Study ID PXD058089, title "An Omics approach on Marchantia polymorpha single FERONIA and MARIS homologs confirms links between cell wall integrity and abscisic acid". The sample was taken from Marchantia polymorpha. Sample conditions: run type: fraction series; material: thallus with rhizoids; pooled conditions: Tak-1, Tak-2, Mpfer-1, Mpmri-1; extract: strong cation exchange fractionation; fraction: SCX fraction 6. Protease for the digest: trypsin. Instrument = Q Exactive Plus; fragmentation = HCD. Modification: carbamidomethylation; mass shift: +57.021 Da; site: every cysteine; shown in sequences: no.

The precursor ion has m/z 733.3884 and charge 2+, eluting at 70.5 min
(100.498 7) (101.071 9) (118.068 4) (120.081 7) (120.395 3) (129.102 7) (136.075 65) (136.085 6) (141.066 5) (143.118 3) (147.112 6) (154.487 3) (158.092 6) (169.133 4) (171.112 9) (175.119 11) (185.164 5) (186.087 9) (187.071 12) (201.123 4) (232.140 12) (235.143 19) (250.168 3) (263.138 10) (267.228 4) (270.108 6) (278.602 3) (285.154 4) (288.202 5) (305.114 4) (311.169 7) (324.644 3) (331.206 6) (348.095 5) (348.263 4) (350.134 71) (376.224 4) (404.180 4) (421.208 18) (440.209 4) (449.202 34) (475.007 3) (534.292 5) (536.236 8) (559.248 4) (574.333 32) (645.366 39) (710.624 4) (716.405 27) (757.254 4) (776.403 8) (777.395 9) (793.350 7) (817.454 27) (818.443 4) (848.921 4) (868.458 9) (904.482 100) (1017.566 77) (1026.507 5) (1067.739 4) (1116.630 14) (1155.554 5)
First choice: GEYVISTAAGSVVGR
Posterior probability: 99%
PTMs: none
Formula: C63H104N18O22
Mass error: +3.4 ppm
Matched intensity: 72%
Bond coverage: 11 of 14
Order not fixed by the main ion series: G1-E2, G10-V12
Ion assignments: y1 (175.119); y2 (232.140); y3 (331.206); y6 (574.333); y7 (645.366); y8 (716.405); y9 (817.454); y10 (904.482); y11 (1017.566); y12 (1116.630); b2 (187.071); b3 (350.134); b4 (449.202); y1-17 (158.092); a4 (421.208); int IS (201.123); int YV-28 (235.143); int YV (263.138); int YVI (376.224); imm. Y (136.075)